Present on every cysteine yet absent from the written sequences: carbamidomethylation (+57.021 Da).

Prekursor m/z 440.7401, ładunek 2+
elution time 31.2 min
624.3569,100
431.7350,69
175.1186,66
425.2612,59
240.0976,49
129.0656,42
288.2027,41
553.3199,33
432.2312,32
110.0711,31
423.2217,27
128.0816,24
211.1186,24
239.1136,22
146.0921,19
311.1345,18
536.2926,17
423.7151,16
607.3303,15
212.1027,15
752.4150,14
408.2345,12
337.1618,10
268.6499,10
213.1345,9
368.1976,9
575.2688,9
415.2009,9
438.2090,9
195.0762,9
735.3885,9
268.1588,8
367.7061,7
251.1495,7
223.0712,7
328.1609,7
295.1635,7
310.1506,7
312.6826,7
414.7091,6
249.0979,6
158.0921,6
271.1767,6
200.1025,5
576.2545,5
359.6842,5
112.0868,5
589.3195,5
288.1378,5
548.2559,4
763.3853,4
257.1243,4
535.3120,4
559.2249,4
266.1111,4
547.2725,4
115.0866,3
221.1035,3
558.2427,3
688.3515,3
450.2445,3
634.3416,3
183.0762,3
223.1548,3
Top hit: QQAQHLR
Assignment confidence: 0.99
Modifications: none; Error: -2.1 ppm; Bond coverage: 6 of 6; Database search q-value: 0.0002; Order not shown by the fragments: none
Ion assignments:
mz,ion
175.12,y1+ +R
288.20,y2+ +L
425.26,y3+ +H
553.32,y4+ +Q
624.36,y5+ +A
312.68,y5++
752.42,y6+ +Q
257.12,b2+ +QQ
328.16,b3+ +A
158.09,y1-NH3+
271.18,y2-NH3+
408.23,y3-NH3+
535.31,y4-H2O+
536.29,y4-NH3+
268.65,y4-NH3++
607.33,y5-NH3+
735.39,y6-NH3+
368.20,y6-NH3++
239.11,b2-H2O+
240.10,b2-NH3+
310.15,b3-H2O+
311.13,b3-NH3+
438.21,b4-H2O+
575.27,b5-H2O+
576.25,b5-NH3+
288.14,b5-H2O++
688.35,b6-H2O+
431.74,precursor-H2O++
432.23,precursor-NH3++
200.10,QA internal
223.15,HL-CO internal
251.15,HL internal
337.16,AQH internal
450.24,AQHL internal
110.07,imm(H)
112.09,imm(R-NH3)

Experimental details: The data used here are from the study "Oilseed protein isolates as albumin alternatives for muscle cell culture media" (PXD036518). Conditions of this sample: organism: Brassica napus; material: rapeseed protein isolate; extract: alkaline extraction, acid precipitation, soluble at pH 7.2, ultrafiltration 3 kDa. Proteolytic enzyme: trypsin. The instrument was Orbitrap Exploris 480, and the fragmentation method was HCD.